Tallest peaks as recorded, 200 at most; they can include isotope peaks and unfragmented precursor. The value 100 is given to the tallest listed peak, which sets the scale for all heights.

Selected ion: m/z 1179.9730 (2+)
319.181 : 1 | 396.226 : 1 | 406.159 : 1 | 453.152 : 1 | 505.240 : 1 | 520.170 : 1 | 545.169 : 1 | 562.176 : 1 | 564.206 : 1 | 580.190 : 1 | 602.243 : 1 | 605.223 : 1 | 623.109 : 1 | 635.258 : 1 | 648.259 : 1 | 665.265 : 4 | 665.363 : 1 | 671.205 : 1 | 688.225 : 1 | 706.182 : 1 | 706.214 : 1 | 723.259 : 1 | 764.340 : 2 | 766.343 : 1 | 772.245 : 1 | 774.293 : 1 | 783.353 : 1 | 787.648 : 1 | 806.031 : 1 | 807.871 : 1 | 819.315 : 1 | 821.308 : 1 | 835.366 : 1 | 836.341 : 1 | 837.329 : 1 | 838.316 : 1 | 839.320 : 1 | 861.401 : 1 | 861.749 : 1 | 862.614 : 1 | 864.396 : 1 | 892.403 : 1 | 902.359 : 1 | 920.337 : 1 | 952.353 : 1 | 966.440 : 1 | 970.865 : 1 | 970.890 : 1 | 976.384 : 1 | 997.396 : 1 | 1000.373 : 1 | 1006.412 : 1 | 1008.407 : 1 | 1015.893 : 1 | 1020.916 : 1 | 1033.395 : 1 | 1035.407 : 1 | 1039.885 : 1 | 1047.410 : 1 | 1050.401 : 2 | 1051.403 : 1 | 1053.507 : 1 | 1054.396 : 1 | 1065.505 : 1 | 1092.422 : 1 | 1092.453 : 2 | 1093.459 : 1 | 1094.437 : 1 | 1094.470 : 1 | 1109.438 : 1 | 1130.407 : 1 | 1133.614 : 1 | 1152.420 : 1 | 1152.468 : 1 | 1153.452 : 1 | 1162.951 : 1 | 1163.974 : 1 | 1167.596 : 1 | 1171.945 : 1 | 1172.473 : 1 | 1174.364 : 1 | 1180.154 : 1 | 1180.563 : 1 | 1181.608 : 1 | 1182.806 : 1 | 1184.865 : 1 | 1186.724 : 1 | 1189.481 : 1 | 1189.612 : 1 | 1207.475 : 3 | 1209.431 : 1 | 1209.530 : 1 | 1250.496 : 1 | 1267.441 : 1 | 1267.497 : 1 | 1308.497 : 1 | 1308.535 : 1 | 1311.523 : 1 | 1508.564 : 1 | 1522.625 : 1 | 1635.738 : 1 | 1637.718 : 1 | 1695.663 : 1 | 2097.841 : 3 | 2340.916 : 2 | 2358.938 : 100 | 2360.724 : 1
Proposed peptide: TC[Carbamidomethyl]GTC[Carbamidomethyl]GSLDVTDPC[Carbamidomethyl]AVC[Carbamidomethyl]ADGSR
Assignment confidence: 90%
Modified residues: carbamidomethylation on C2, carbamidomethylation on C5, carbamidomethylation on C14 and carbamidomethylation on C17; Molecular formula: C89H147N29O38S4; Monoisotopic mass: 2357.9345 Da; Share of listed intensity explained: 78%; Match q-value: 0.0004; Protein's organism: Caulobacter vibrioides; Measured neutral mass: 2357.931 Da; Order not fixed by the main ion series: T1-C2, T4-C5, G6-S7, P13-C14, A18-R22
Ion assignments:
| m/z | ion |
|---|---|
| 505.240 | y5+ |
| 562.176 | b5-H2O+ |
| 580.190 | b5+ |
| 665.265 | y6+ |
| 764.340 | y7+ |
| 819.315 | b8-H2O+ |
| 835.366 | y8+ |
| 837.329 | b8+ |
| 952.353 | b9+ |
| 1020.916 | y19++ |
| 1033.395 | b10-H2O+ |
| 1092.453 | y10+ |
| 1093.459 | y10+ iso1 |
| 1152.468 | b11+ |
| 1189.481 | y11-H2O+ |
| 1207.475 | y11+ |
| 1267.497 | b12+ |
| 1308.535 | y12+ |
| 1522.625 | y14+ |
| 1635.738 | y15+ |
| 2097.841 | y20+ |
| 2358.938 | p+ |

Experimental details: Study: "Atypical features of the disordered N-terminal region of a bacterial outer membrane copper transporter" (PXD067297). Sampled organism(s): Caulobacter vibrioides NA1000. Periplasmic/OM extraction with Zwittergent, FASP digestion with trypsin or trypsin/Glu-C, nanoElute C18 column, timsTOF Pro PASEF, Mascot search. Experimental condition: strain: NA1000; medium: PYE. Proteins were digested with trypsin. For these measurements the instrument was timsTOF Pro.